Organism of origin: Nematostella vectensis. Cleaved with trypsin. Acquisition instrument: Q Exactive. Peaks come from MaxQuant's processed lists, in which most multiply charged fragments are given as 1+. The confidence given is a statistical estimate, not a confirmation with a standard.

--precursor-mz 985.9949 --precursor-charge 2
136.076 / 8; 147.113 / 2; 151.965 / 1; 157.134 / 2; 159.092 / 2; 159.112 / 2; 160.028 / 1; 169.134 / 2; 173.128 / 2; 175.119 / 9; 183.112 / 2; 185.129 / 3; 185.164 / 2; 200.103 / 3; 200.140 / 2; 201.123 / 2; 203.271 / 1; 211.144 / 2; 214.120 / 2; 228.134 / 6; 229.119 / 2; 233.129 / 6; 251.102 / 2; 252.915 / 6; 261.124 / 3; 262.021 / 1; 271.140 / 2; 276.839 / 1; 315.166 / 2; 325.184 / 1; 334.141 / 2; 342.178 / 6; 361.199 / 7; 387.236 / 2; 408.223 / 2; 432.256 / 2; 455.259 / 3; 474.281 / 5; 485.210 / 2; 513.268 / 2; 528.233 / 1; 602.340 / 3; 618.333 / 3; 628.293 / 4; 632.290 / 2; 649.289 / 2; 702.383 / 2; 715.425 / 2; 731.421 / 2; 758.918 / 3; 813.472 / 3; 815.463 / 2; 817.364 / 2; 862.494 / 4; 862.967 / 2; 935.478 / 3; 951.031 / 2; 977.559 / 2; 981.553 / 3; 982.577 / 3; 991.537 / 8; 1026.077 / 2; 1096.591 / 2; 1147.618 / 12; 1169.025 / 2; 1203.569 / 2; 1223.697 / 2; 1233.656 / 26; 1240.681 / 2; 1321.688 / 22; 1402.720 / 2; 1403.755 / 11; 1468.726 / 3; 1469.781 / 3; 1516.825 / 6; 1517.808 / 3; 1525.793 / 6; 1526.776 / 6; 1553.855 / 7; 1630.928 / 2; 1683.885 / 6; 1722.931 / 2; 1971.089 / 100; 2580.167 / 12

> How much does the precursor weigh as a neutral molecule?
Multiplying (m/z − 1.00728) by 2 gives a neutral mass of 1969.975 Da.

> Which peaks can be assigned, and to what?
- y1 +R, 175.119
- y2 +W, 361.199
- y3 +L, 474.281
- y4 +Q, 602.340
- y5 +L, 715.425
- y6 +F, 862.494
- y7 +E, 991.537
- y9 +GV, 1147.618
- y11 +SS, 1321.688
- y13 +GF, 1525.793
- b2 +AL, 185.129
- b6-H2O, 632.290
- a2, 157.134
- W immonium, 159.092

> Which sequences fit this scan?
ALTC(cam)GFSSGVEFLQLWR
Certainty: 99%
Could also be: none in contention

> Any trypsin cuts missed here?
It has none.

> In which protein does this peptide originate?
RRM domain-containing protein (NEMVEDRAFT_v1g189386, A7SFY3), residues 321 to 337 (other genes whose proteins hold it: 1).